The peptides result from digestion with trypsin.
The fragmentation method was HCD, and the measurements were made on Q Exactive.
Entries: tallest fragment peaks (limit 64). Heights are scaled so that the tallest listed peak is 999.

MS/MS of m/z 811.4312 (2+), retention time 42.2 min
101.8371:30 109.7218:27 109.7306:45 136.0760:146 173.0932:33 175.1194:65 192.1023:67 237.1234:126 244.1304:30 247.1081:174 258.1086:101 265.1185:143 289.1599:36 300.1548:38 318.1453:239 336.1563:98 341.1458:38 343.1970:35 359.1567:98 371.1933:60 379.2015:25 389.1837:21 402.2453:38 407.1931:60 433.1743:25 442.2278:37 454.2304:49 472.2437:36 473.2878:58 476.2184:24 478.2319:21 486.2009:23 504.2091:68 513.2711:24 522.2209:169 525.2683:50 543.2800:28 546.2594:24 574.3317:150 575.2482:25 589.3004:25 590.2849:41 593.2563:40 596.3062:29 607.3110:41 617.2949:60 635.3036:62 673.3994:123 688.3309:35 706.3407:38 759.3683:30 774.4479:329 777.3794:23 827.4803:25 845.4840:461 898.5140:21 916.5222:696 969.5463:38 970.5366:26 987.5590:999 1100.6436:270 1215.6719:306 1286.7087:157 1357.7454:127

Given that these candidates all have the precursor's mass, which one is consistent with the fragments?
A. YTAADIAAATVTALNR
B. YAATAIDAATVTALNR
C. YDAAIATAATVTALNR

Candidate A: YTAADIAAATVTALNR. Matched fragment ions of the b and y series: 21 for A, 14 for B and 11 for C.

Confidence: 0.99
Fragment assignments:
- imm(Y), 136.0760
- internal-TA, 173.0932
- y1, 175.1194
- a2, 237.1234
- internal-TAA, 244.1304
- b2-H2O, 247.1081
- internal-AAD, 258.1086
- b2, 265.1185
- y2, 289.1599
- internal-ADI, 300.1548
- b3-H2O, 318.1453
- b3, 336.1563
- internal-AATV, 343.1970
- internal-TAAD, 359.1567
- internal-AADI, 371.1933
- b4-H2O, 389.1837
- y3, 402.2453
- b4, 407.1931
- y4, 473.2878
- b5-H2O, 504.2091
- b5, 522.2209
- y5, 574.3317
- a6, 607.3110
- b6-H2O, 617.2949
- b6, 635.3036
- y6, 673.3994
- b7-H2O, 688.3309
- b7, 706.3407
- b8-H2O, 759.3683
- y7, 774.4479
- b8, 777.3794
- y8-H2O, 827.4803
- y8, 845.4840
- y9-H2O, 898.5140
- y9, 916.5222
- y10-H2O, 969.5463
- y10-NH3, 970.5366
- y10, 987.5590
- y11, 1100.6436
- y12, 1215.6719
- y13, 1286.7087
- y14, 1357.7454